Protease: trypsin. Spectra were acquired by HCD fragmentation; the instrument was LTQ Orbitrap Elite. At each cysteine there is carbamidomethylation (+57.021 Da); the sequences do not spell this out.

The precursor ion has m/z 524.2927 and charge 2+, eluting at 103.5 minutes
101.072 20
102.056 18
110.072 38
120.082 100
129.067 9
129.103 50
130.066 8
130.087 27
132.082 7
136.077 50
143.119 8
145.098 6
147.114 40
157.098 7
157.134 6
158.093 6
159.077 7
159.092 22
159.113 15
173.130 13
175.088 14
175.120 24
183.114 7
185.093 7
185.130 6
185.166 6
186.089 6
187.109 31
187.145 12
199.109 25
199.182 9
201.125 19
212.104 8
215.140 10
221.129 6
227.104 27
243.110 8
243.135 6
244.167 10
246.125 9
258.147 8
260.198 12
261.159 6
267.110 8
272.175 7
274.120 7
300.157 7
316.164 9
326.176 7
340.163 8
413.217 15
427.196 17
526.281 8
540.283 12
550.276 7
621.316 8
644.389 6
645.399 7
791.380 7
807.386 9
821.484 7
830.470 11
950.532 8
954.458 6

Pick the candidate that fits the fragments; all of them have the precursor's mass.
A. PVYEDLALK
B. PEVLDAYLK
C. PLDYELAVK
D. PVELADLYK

Option B. How many b and y ions does each candidate match? 3 for A, 6 for B, 3 for C and 3 for D.

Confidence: high
Fragment assignments:
immonium E 102.06
y1-H2O+ 129.10
y1-NH3+ 130.09
immonium Y 136.08
y1+ 147.11
a2+ 199.11
b2+ 227.10
y2+ 260.20
internal-LDA 300.16
b3+ 326.18
y7+ 821.48
y8+ 950.53